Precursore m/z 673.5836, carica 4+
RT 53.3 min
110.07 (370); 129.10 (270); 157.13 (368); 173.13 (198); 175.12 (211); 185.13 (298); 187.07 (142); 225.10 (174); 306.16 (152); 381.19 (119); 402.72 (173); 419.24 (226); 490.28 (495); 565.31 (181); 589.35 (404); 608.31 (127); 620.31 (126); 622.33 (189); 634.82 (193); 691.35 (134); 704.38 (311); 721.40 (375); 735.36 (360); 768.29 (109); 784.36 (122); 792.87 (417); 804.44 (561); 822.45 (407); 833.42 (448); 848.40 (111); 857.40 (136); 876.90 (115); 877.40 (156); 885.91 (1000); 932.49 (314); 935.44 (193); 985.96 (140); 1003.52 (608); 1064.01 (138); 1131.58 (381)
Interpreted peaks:
m/z 175.12: y1+ +R
m/z 306.16: y2+ +M
m/z 419.24: y3+ +I
m/z 490.28: y4+ +A
m/z 589.35: y5+ +V
m/z 704.38: y6+ +D
m/z 833.42: y7+ +E
m/z 932.49: y8+ +V
m/z 1003.52: y9+ +A
m/z 1131.58: y10+ +Q
m/z 634.82: y11++ +H
m/z 735.36: y14++ +GGS
m/z 792.87: y15++ +D
m/z 857.40: y16++ +E
m/z 885.91: y17++ +G
m/z 935.44: y18++ +V
m/z 985.96: y19++ +T
m/z 1064.01: y21++ +GV
m/z 185.13: b2+ +IA
m/z 565.31: b6+
m/z 622.33: b7+ +G
m/z 721.40: b8+ +V
m/z 822.45: b9+ +T
m/z 784.36: y15-NH3++
m/z 848.40: y16-H2O++
m/z 876.90: y17-H2O++
m/z 877.40: y17-NH3++
m/z 804.44: b9-H2O+
m/z 402.72: b9-H2O++
m/z 157.13: a2+
m/z 187.07: internal GE
m/z 225.10: internal SH
m/z 381.19: internal AATH
m/z 110.07: Imm-H
Possible peptides:
1. IAATHAGVTVGEDGGSHQAVEDVAIMR 0.99
PTMs: none | Formula: C112H183N35O40S | Precursor error: -1.1 ppm | Backbone bonds with an ion: 20 of 26 | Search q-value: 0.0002

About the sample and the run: Cleaved with trypsin. MS2 spectra: HCD, acquired on Orbitrap Exploris 480.